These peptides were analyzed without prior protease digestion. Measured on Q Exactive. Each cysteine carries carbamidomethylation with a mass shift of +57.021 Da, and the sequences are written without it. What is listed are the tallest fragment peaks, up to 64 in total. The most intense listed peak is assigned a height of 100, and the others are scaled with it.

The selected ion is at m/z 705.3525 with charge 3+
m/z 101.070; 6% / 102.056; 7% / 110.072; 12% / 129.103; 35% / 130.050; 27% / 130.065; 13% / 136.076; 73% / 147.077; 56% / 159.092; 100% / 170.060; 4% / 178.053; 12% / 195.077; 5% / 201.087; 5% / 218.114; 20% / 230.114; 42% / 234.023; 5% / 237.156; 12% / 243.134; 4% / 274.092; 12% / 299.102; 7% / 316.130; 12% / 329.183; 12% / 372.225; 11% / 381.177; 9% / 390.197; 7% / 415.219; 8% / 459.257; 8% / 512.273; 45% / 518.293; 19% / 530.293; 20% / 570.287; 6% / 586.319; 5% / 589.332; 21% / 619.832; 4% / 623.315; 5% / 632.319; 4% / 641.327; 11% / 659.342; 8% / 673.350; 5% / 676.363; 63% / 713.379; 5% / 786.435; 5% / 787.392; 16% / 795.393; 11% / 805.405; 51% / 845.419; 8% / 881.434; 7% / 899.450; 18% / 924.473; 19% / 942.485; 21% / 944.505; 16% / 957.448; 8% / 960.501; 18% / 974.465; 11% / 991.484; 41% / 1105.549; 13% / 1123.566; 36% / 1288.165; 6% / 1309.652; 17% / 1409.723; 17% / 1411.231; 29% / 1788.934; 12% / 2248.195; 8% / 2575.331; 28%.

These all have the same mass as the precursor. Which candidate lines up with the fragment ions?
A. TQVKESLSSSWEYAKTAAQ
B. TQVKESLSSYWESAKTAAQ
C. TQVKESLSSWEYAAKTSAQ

B.

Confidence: confident
Fragment ions: [(101.070, "immonium Q"), (102.056, "immonium E"), (130.050, "y1-17"), (136.076, "immonium Y"), (147.077, "y1"), (159.092, "immonium W"), (201.087, "y2-17"), (218.114, "y2"), (230.114, "b2"), (316.130, "internal WE"), (329.183, "b3"), (372.225, "internal AKTA"), (390.197, "y4"), (518.293, "y5"), (586.319, "b5"), (589.332, "y6"), (659.342, "y7-17"), (673.350, "b6"), (676.363, "y7"), (786.435, "b7"), (787.392, "y8-18"), (805.405, "y8"), (942.485, "b9-18"), (960.501, "b9"), (974.465, "y9-17"), (991.484, "y9"), (1105.549, "b10-18"), (1123.566, "b10"), (1309.652, "b11")]